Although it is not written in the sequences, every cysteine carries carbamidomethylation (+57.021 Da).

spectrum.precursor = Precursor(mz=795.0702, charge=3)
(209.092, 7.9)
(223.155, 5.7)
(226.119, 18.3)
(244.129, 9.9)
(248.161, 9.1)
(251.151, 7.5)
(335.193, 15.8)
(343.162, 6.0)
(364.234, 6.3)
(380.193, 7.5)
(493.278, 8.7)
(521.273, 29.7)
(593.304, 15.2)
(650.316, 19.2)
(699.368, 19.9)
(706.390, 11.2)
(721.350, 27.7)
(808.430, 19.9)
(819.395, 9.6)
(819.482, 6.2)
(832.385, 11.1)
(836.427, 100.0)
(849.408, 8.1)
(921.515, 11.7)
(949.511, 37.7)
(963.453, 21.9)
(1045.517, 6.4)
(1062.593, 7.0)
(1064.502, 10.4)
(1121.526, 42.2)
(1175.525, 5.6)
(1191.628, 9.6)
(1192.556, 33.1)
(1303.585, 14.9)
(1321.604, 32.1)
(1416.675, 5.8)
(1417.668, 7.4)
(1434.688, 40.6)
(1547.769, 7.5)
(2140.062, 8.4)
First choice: no confident match
Observed mass: 2382.189 Da

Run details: Sample details: organism: Treponema phagedenis; material: cell pellet. The digestion used trypsin. The instrument used was Q Exactive.